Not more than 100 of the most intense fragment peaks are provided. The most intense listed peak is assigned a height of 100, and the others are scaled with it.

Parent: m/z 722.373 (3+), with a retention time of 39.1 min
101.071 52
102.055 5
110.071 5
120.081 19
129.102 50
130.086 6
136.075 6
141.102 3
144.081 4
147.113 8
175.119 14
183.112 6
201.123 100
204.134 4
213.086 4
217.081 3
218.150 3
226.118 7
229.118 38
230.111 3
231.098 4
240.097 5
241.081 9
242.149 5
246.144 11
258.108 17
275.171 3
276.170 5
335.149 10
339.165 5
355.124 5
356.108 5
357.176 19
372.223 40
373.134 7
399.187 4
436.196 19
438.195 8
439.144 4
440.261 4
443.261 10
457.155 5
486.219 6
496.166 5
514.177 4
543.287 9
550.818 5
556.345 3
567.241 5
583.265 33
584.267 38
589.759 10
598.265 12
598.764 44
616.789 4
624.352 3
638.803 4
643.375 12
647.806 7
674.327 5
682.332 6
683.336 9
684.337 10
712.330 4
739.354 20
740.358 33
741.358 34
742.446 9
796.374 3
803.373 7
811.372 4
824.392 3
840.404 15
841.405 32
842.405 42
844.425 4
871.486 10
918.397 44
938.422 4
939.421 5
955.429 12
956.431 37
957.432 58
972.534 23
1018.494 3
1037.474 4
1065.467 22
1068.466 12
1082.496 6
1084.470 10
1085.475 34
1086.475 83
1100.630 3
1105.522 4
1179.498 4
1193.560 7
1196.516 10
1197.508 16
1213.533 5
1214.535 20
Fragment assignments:
| m/z | ion |
|---|---|
| 147.11 | y1 |
| 218.15 | y2 |
| 275.17 | y3 |
| 372.22 | y4 |
| 443.26 | y5 |
| 556.35 | y6 |
| 643.38 | y7 |
| 742.45 | y8 |
| 871.49 | y9 |
| 972.53 | y10 |
| 1100.63 | y11 |
| 550.82 | y11 2+ |
| 624.35 | y12 2+ |
| 543.29 | b5 |
| 674.33 | b6 |
| 803.37 | b7 |
| 918.40 | b8 |
| 1065.47 | b9 |
| 1193.56 | b10 |
| 647.81 | b11 2+ |
| 712.33 | b12 2+ |
| 129.10 | y1-H2O |
| 130.09 | y1-NH3 |
| 201.12 | y2-NH3 |
| 638.80 | b11-H2O 2+ |
| 796.37 | b14-H2O 2+ |
| 1037.47 | a9 |
| 226.12 | internal-APG |
| 102.06 | imm E |
| 120.08 | imm F |
Interpretation: SRALDMEDFKTEVSIAPGAK (fairly high, 90%)
PTMs: none
Theoretical neutral mass: 2164.0834 Da
Intensity explained: 31%
Bond coverage: 15 of 19
Precursor neutral mass: 2164.097 Da
Stretches of unproven order: S1-D5
Likely also present: DLQEDTGVFTC(+57.02)R [z=2] - y1 175.12, b2 229.12, y2 335.15, b3 357.18, y3 436.20, b4 486.22, y4 583.27, y5 682.33, y6 739.35, y7 840.40, y8 955.43, y9 1084.47

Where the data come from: The protein sample was treated with trypsin for digestion. The instrument in this experiment was Q Exactive HF-X.